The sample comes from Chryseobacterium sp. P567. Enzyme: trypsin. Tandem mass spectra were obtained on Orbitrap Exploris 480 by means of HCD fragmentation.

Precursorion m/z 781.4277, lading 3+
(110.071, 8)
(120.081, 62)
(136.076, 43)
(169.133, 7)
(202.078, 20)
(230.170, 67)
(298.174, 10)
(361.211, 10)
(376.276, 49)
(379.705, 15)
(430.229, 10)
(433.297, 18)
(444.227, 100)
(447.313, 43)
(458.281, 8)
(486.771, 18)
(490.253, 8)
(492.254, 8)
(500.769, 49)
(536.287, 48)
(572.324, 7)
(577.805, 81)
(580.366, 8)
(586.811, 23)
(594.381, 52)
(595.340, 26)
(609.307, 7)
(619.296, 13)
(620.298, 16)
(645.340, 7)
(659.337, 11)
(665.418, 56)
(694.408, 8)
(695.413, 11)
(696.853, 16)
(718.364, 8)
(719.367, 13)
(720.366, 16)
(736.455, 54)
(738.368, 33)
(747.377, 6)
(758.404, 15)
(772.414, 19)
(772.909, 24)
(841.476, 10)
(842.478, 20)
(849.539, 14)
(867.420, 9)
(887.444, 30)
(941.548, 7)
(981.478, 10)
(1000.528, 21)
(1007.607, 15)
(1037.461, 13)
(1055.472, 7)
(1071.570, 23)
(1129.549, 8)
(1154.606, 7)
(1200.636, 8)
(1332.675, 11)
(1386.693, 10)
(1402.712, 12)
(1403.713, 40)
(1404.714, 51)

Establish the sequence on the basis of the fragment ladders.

In neutral form, the 3+ precursor at m/z 781.4277 has a mass of 2341.261 Da.

y fragments, read from the C-terminus, starting with one water and one proton (19.018):
y1 376.276: +357.258 = K(+229.16)
y2 447.313: +71.037 = A
y3 594.381: +147.068 = F
y4 665.418: +71.037 = A
y5 736.455: +71.037 = A
y6 849.539: +113.084 = L/I
y8 1007.607: +158.068 = a gap that may be A + S, or G + T (this step gives no order)
Mass difference, last y ion to MH+: 1334.66 = a stretch that the mass alone does not identify

b-ion series, N-terminus onward, starting at 1.007 (a proton):
b2 458.281: +457.274 = a gap that may be D + L/I, or E + V, or M + P, after taking off the terminal +229.16 (this step gives no order)
b3 595.340: +137.059 = H
b4 758.404: +163.064 = Y
b5 887.444: +129.040 = E
b6 1000.528: +113.084 = L/I
b7 1071.570: +71.042 = A

Between the cleavages of b 1071.570 and y 1007.607, by the precursor mass: 264.10 = a gap that may be T + Y (this step gives no order)

These singly charged ions give only part of the sequence: <gap 457.274>HYELA<gap 264.10><gap 158.068>LAAFAK[+229.1629]. Mass does not tell L from I, so L stands for either.

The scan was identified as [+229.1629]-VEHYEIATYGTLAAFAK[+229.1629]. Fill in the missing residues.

- [+229.1629]-VE: calculated 457.274, observed 457.274
- TY: calculated 264.111, observed 264.10
- GT: calculated 158.069, observed 158.068
The peptide's calculated mass is 2341.272 Da.

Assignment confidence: 0.99
Explained peaks:
mz,ion
444.227,b5++
577.805,b8-H2O++
230.170,cleaved tag
120.081,F immonium
665.418,y4
736.455,y5
594.381,y3
376.276,y1
500.769,b6++
536.287,b7++
447.313,y2
136.076,Y immonium
738.368,b11-H2O++
887.444,b5
595.340,b3
586.811,b8++
1071.570,b7
1000.528,b6
696.853,b10++
1007.607,y8
379.705,b4++
758.404,b4
849.539,y6
659.337,b9-H2O++
298.174,b3++
458.281,b2
110.071,H immonium
1154.606,b8-H2O
747.377,b11++